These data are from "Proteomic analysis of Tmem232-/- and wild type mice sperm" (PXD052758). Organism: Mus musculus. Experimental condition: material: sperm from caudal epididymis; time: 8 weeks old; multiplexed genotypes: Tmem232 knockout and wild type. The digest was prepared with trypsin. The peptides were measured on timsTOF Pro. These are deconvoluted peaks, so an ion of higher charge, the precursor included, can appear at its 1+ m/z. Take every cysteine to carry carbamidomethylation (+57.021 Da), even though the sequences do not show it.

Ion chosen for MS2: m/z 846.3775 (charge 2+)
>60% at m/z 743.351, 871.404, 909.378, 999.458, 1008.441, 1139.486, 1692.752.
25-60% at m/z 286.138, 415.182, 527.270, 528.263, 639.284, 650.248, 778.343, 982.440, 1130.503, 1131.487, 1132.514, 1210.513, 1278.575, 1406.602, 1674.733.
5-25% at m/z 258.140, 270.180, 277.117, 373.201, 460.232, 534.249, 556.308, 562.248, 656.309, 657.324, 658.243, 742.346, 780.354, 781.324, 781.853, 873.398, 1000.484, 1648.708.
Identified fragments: 527.270 is y4, 656.309 is y5, 743.351 is y6, 871.404 is y7, 999.458 is y8, 1130.503 is y9, 639.284 is y10++, 1406.602 is y11, 286.138 is b3, 415.182 is b4, 562.248 is b5, 982.440 is y8-NH3, 780.354 is y13-NH3++, 258.140 is a3, 534.249 is a5
Proposed peptides:
  DGLEFMQQSEGHWK, 0.99
PTMs: none
Monoisotopic mass: 1690.7410 Da
Mass error: -0.3 ppm
Intensity explained: 39%
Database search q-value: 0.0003
Taxon: Mus musculus
Observed mass: 1690.740 Da
Order not shown by the fragments: D1-L3, G11-K14